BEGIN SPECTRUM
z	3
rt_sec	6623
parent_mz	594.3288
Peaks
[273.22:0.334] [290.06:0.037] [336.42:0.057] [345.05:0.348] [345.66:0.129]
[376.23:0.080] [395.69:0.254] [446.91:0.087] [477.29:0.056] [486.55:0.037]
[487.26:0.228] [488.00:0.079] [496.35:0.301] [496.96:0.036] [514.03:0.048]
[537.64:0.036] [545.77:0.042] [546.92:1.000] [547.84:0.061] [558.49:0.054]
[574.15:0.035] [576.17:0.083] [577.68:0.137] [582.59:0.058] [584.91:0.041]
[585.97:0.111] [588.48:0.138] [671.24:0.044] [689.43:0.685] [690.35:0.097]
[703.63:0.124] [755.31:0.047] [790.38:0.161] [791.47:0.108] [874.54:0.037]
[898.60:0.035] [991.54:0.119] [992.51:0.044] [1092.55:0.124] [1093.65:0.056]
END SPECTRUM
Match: (tmt)-EEGVFTVTPDTK(tmt) (near certain, 99%)
PTMs: a TMT 6/10/11-plex tag on the N-terminus and a TMT 6/10/11-plex tag on K12
Molecular formula: C74[13C]8H131N15[15N]2O26
Monoisotopic mass: 1779.9660 Da
Mass error: -0.8 ppm
Intensity explained: 66%
Cleavages seen: 6 of 11
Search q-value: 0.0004
Protein match: CUB domain-containing protein 1 (CDCP1, Q9H5V8)
Position in protein: 543-554
Measured neutral mass: 1779.965 Da
Residues the ladder does not order: E1-G3, V4-T6, P9-D10
Ion assignments:
- 376.23: y1
- 477.29: y2
- 689.43: y4
- 345.05: y4^2
- 790.38: y5
- 395.69: y5^2
- 273.22: b3^2
- 446.91: b6^2
- 991.54: b7
- 1092.55: b8
- 546.92: b8^2
- 703.63: b11^2
- 588.48: prec-H2O^3
- 690.35: y4+i
- 992.51: b7+i
- 1093.65: b8+i

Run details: Sample organism: Homo sapiens. The protease here was trypsin. Run on Orbitrap Fusion, fragmented with CID. Expect fragment mass errors of up to 0.5 m/z.